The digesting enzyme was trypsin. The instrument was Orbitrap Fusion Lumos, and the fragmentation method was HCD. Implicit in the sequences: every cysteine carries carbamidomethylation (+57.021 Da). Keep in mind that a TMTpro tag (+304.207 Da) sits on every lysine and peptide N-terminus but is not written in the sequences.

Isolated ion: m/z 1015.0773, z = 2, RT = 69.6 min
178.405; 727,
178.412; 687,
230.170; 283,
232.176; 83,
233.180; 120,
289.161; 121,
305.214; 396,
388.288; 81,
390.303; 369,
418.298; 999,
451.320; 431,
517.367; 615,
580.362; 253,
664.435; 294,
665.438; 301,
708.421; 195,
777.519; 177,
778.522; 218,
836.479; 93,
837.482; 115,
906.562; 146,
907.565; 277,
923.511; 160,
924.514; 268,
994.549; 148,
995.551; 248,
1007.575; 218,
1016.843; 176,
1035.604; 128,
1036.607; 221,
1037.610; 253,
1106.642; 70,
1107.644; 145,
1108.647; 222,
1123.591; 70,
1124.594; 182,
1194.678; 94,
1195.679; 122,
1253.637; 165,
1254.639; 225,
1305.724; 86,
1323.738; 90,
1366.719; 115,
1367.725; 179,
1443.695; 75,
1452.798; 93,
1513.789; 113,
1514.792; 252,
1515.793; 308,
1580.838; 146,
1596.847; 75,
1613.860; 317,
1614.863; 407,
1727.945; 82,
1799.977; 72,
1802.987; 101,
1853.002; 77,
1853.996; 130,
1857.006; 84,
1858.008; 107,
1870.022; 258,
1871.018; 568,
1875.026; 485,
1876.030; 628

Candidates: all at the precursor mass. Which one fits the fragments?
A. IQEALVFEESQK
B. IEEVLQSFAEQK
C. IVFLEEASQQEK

Candidate C. Matched b and y ions per candidate: 3 for A, 3 for B and 14 for C.

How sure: 99%
Matched peaks: {"451.320": "y1+", "580.362": "y2+", "708.421": "y3+", "836.479": "y4+", "923.511": "y5+", "994.549": "y6+", "1123.591": "y7+", "418.298": "b1+", "517.367": "b2+", "664.435": "b3+", "777.519": "b4+", "906.562": "b5+", "1035.604": "b6+", "1106.642": "b7+", "390.303": "a1+", "305.214": "intact tag"}